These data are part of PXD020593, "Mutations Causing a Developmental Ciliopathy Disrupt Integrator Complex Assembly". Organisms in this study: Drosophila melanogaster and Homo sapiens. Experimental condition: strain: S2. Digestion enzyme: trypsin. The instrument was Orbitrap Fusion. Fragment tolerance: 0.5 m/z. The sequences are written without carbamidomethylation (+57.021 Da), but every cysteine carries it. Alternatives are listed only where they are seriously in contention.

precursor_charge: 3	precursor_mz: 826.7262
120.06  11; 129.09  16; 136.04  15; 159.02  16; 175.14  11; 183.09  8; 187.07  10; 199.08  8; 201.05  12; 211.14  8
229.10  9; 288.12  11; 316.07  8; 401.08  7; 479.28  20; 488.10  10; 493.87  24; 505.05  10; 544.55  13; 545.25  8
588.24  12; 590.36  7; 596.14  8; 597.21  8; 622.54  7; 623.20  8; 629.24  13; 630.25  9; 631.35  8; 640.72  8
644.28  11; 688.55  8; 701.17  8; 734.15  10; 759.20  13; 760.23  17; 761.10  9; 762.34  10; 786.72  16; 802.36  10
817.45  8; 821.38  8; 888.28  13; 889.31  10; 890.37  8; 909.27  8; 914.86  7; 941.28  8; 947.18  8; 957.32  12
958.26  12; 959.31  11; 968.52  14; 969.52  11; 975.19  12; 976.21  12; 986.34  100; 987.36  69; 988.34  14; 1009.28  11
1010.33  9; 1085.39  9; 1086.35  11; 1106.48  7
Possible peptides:
  HEYSIEESMSSLVPSTGPVLCR (99%)
Modifications: only the fixed ones; Formula: C105H168N28O37S2; Calculated monoisotopic mass: 2477.1567 Da; Error: +0.0 ppm; Organism: Drosophila melanogaster; Neutral mass: 2477.157 Da
Peaks accounted for:
* 986.34 = y9
* 987.36 = y9 13C
* 493.87 = y9++
* 136.04 = imm Y
* 888.28 = b7
* 759.20 = b6
* 957.32 = b8-H2O or b18-H2O++
* 975.19 = b8
* 644.28 = y5
* 175.14 = y1
* 488.10 = b8++
* 802.36 = y7
* 1085.39 = y10
* 316.07 = b5++
* 701.17 = y6
* 597.21 = b10++
* 640.72 = b11++